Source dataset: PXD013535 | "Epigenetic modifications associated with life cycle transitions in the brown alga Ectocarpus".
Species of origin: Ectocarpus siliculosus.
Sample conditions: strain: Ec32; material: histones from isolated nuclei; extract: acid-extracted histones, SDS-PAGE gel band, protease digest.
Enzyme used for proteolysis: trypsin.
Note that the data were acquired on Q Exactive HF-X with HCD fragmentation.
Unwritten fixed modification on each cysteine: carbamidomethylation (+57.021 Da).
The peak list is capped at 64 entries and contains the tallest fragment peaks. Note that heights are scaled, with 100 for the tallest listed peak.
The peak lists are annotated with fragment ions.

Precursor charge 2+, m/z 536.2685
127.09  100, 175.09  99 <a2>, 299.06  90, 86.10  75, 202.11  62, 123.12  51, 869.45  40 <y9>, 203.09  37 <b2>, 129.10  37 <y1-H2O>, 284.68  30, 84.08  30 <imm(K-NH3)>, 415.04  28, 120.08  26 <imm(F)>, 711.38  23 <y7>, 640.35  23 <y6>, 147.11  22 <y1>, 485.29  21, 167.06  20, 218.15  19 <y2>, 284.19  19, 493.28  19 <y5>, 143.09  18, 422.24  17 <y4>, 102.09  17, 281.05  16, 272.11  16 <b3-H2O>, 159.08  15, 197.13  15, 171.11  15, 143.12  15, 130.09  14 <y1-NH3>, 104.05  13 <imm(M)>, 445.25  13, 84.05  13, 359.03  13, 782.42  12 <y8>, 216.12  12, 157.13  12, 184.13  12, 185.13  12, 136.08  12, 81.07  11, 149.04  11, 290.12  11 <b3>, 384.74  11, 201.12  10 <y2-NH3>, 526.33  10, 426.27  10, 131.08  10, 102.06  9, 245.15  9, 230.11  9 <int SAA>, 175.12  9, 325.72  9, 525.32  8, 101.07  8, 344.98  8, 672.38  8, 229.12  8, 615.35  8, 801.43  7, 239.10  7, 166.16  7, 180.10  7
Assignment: AMSAAFAGFAK
Confidence in the match: confident
Alternatives: -
Molecular formula: C49H74N12O13S
Mass error: +0.5 ppm
Share of listed intensity explained: 35%
Bonds covered: 8 of 10
From protein: Uncharacterized protein (Esi_0035_0076, D7FYU4)
Location: 2-12
Species: Ectocarpus siliculosus
Order not fixed by the main ion series: A1-M2, G8-F9